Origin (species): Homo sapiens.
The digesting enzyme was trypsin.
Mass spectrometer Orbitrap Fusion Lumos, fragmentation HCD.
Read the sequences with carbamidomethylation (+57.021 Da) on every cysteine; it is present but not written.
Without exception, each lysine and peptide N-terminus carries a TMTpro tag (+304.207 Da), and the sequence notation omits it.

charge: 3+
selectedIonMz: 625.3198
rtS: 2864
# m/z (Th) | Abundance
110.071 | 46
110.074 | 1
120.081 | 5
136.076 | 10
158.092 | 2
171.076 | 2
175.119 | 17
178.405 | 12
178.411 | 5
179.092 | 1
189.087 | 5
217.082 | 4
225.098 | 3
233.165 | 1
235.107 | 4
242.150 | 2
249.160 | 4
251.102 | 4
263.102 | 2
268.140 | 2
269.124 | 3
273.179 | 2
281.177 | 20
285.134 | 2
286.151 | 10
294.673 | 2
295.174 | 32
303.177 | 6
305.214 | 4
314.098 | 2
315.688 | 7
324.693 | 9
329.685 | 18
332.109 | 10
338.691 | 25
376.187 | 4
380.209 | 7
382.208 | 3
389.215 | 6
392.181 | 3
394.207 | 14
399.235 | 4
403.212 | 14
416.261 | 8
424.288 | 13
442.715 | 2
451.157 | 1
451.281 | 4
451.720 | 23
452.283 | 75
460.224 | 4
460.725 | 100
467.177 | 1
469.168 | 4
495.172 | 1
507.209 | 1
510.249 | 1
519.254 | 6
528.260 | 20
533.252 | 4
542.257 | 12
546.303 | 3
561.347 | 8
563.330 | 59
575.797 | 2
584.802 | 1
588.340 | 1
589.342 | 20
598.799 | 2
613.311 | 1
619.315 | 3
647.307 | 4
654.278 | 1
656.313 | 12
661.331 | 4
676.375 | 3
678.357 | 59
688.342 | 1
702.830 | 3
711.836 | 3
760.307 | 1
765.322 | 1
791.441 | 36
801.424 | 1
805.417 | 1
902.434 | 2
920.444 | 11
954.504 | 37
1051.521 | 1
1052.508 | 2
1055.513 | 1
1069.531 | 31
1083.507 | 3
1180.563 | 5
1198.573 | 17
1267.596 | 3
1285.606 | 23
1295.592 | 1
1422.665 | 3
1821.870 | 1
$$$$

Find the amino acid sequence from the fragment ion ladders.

The neutral mass of the precursor (m/z 625.3198, 3+) is 1872.938 Da.

y series, read from the C-terminus, starting from water plus a proton (19.018):
y1 175.119: +156.101 = R
y2 303.177: +128.058 = Q
y3 416.261: +113.084 = L/I
y4 563.330: +147.069 = F
y5 678.357: +115.027 = D
y6 791.441: +113.084 = L/I
y7 954.504: +163.063 = Y
y8 1069.531: +115.027 = D
y9 1198.573: +129.042 = E
y10 1285.606: +87.033 = S
y11 1422.665: +137.059 = H
Remainder from the last y ion to MH+: 451.28 = F with the terminal +304.21

We read the b series from the N-terminus, starting from a proton (1.007):
b1 452.283: +451.276 = F with the terminal +304.21
b2 589.342: +137.059 = H
b3 676.375: +87.033 = S
b4 805.417: +129.042 = E
b5 920.444: +115.027 = D
b6 1083.507: +163.063 = Y

So the match is FHSEDYIDFLQR, and its mass works out to 1872.933 Da. The masses do not tell L from I, so that choice is not read from the ladders.

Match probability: 99%
Fragment assignments:
  110.071 immonium H
  120.081 immonium F
  136.076 immonium Y
  158.092 y1-NH3
  175.119 y1
  189.087 int(SE-CO)
  217.082 int(SE)
  225.098 int(HS)
  235.107 int(DF-CO)
  242.150 int(LQ)
  263.102 int(DF)
  286.151 y2-NH3
  295.174 b2 2+
  303.177 y2
  305.214 intact tag
  314.098 int(SED-H2O)
  329.685 b3-H2O 2+
  332.109 int(SED)
  338.691 b3 2+
  376.187 int(IDF)
  392.181 int(DYI)
  394.207 b4-H2O 2+
  399.235 y3-NH3
  403.212 b4 2+
  416.261 y3
  424.288 a1
  451.720 b5-H2O 2+
  452.283 b1
  460.725 b5 2+
  469.168 int(HSED)
  495.172 int(SEDY)
  507.209 int(DYID)
  533.252 b6-H2O 2+
  542.257 b6 2+
  546.303 y4-NH3
  561.347 a2
  563.330 y4
  589.342 b2
  598.799 b7 2+
  619.315 precursor-H2O 3+
  647.307 b8-H2O 2+
  656.313 b8 2+
  661.331 y5-NH3
  676.375 b3
  678.357 y5
  702.830 y11-H2O 2+
  711.836 y11 2+
  791.441 y6
  805.417 b4
  902.434 b5-H2O
  920.444 b5
  954.504 y7
  1051.521 y8-H2O
  1052.508 y8-NH3
  1055.513 a6
  1069.531 y8
  1083.507 b6
  1180.563 y9-H2O
  1198.573 y9
  1267.596 y10-H2O
  1285.606 y10
  1422.665 y11